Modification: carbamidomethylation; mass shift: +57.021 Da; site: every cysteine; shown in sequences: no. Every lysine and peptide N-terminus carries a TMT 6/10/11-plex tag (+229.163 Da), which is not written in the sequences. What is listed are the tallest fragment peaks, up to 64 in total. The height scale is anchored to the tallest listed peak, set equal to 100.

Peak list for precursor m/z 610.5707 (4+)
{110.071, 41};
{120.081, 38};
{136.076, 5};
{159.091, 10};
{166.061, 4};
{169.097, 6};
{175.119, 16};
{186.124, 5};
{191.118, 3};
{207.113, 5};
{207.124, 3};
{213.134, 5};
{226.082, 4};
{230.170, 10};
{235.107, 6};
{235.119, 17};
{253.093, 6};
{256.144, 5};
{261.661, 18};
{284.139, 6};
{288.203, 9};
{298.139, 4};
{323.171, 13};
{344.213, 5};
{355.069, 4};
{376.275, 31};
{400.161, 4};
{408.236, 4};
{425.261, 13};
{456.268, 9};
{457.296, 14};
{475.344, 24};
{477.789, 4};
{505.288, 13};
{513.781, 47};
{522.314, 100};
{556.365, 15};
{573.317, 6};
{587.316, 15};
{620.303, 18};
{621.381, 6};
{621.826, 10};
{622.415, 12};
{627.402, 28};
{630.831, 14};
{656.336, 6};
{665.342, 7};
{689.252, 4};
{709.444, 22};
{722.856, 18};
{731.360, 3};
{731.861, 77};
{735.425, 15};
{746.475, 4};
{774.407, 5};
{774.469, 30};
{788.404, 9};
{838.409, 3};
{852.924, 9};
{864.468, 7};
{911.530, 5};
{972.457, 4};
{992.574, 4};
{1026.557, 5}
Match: NLVAFHDFSSDLENVPHLR
Posterior probability: 0.99
Bonds covered: 17 of 18
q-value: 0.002
Protein match: Prolargin (Prelp, Q9JK53)
Neutral mass: 2438.254 Da
Cleavage: one end was not made by the enzyme
Residues whose order the peaks leave open: S10-D11
Peak labels:
mz,ion
110.071,imm. H
120.081,imm. F
175.119,y1+
207.113,int(FS-CO)
207.124,int(PH-CO)
213.134,y3++
230.170,tag ion
235.107,int(FS)
235.119,int(PH)
253.093,int(HD)
261.661,y4++
288.203,y2+
344.213,b1+
400.161,int(FHD)
408.236,y3-NH3+
425.261,y3+
456.268,b6++
457.296,b2+
505.288,y4-NH3+
513.781,b7++
522.314,y4+
556.365,b3+
587.316,b8++
621.381,y5+
621.826,b9-H2O++
627.402,b4+
630.831,b9++
665.342,b10-H2O++
722.856,b11-H2O++
731.861,b11++
735.425,y6+
746.475,a5+
774.469,b5+
788.404,b12++
852.924,b13++
864.468,y7+
911.530,b6+
1026.557,b7+

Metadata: The sample material stems from Mus musculus. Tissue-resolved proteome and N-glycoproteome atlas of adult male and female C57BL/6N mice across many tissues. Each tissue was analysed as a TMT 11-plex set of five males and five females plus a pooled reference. Proteins were proteolysed with trypsin. Data were collected with HCD fragmentation on Orbitrap Exploris 240.